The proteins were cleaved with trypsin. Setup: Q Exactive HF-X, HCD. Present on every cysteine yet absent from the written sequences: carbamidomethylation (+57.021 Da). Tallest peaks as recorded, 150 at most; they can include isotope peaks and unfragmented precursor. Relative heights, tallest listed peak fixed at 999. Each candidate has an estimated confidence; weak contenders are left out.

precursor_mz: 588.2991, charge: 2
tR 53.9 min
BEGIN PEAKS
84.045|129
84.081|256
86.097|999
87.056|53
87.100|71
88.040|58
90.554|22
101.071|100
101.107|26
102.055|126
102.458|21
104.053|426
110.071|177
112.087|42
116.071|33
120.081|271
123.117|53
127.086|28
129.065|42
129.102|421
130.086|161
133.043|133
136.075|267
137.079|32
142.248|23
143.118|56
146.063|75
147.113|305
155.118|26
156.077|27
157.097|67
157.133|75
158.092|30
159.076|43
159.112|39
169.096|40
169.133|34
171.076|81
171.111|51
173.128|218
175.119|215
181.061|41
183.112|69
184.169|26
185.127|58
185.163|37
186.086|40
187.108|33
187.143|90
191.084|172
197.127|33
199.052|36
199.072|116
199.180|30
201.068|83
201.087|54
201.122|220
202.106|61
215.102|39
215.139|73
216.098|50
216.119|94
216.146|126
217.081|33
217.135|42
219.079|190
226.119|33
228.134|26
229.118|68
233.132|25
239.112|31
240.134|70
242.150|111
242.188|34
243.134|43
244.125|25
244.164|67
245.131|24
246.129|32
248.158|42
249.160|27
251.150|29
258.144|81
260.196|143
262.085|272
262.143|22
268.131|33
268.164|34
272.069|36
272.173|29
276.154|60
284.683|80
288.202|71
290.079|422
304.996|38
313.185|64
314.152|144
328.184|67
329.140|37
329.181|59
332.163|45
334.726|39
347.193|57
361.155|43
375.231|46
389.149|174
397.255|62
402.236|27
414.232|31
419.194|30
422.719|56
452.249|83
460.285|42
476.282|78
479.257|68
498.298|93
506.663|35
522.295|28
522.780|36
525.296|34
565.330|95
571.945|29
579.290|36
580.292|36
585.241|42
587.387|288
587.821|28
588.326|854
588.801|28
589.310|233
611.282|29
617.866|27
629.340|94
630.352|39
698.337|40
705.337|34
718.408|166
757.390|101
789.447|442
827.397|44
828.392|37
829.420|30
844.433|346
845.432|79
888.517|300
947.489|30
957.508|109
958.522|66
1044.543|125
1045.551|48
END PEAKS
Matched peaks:
- 147.113: y1+ +K
- 260.196: y2+ +L
- 397.255: y3+ +H
- 498.298: y4+ +T
- 629.340: y5+ +M
- 757.390: y6+ +Q
- 844.433: y7+ +S
- 422.719: y7++
- 957.508: y8+ +L
- 479.257: y8++
- 1044.543: y9+ +S
- 522.780: y9++
- 219.079: b2+ +MS
- 332.163: b3+ +L
- 419.194: b4+ +S
- 129.102: y1-H2O+
- 130.086: y1-NH3+
- 242.188: y2-H2O+
- 827.397: y7-NH3+
- 201.068: b2-H2O+
- 314.152: b3-H2O+
- 191.084: a2+
- 579.290: prec-H2O++
- 329.181: internal LSQ
- 361.155: internal QMT
- 84.045: imm. Q-NH3
- 84.081: imm. K-NH3
- 86.097: imm. L/I
- 101.071: imm. Q
- 101.107: imm. K
- 104.053: imm. M
- 110.071: imm. H
- 87.100: imm. L/I isotope
- 845.432: y7+ isotope
- 1045.551: y9+ isotope
Best match: MSLSQMTHLK
Reliability: very high, 99%
Elemental formula: C49H86N14O15S2 | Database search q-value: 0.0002